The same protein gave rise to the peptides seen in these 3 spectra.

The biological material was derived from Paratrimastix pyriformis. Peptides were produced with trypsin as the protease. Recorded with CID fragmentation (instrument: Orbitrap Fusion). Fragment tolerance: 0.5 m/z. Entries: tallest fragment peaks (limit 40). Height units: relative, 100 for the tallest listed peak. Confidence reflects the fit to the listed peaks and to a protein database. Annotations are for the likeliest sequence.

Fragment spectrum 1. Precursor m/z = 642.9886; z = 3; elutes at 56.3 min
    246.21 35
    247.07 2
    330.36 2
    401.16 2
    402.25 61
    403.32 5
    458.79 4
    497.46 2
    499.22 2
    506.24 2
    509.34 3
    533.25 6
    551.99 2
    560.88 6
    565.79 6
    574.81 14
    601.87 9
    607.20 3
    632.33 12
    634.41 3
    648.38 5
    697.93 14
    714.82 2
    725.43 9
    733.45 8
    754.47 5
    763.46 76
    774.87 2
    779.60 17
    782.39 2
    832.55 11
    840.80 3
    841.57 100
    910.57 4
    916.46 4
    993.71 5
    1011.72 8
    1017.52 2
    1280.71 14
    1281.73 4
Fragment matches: 246.21 y2, 533.25 y5, 632.33 y6, 779.60 y7, 916.46 y8, 458.79 y8++, 1017.52 y9, 601.87 y11++, 763.46 y14++, 402.25 b2, 499.22 b3, 725.43 b5, 782.39 b6, 910.57 b7, 1011.72 b8, 574.81 b9++, 648.38 b10++, 697.93 b11++, 733.45 b12++, 841.57 b14++, 565.79 b9-H2O++, 832.55 b14-H2O++, 403.32 b2 isotope
Top hit: [TMT6plex]-GDPPEGQTHFVATDAR
Match probability: 0.99

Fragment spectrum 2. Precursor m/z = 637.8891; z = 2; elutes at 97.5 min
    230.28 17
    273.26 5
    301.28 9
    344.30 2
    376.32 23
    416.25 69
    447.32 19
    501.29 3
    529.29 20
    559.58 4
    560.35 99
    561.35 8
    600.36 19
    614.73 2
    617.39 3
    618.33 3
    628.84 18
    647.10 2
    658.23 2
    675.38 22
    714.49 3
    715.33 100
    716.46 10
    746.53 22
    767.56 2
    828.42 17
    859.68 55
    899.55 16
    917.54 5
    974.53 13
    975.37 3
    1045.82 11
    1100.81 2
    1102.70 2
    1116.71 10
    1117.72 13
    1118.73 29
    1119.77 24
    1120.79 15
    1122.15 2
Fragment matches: 376.32 y1, 447.32 y2, 560.35 y3, 675.38 y4, 746.53 y5, 859.68 y6, 974.53 y7, 301.28 b1, 416.25 b2, 529.29 b3, 600.36 b4, 715.33 b5, 828.42 b6, 899.55 b7, 273.26 a1, 501.29 a3, 628.84 precursor-H2O++, 561.35 y3 isotope, 716.46 b5 isotope, 975.37 y7 isotope
Top hit: [TMT6plex]-ADLADLAK[TMT6plex]
Match probability: 0.99

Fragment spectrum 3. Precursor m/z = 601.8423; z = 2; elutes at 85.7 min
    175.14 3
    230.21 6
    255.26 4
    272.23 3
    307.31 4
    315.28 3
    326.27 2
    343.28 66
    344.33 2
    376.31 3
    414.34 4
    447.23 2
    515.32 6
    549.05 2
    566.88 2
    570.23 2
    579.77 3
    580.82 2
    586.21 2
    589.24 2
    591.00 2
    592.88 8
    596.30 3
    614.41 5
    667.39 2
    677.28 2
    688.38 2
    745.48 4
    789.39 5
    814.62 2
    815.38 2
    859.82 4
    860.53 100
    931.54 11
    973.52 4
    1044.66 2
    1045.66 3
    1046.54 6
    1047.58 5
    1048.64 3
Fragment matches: 175.14 y1, 272.23 y2, 589.24 y5, 688.38 y6, 789.39 y7, 414.34 b2, 515.32 b3, 614.41 b4, 745.48 b5, 931.54 b7, 255.26 y2-NH3, 315.28 a1, 343.28 y3 or b1, 860.53 y8 or b6, 592.88 precursor-H2O++
Top hit: [TMT6plex]-LATVMDAPR
Match probability: 0.99

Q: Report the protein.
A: Methylenetetrahydrofolate reductase 1 (PAPYR_5097, A0ABQ8UQQ9).

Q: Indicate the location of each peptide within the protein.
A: GDPPEGQTHFVATDAR (113-128), ADLADLAK (396-403), LATVMDAPR (496-504).

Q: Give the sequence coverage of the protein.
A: Of 566 residues, they cover 33 (6%).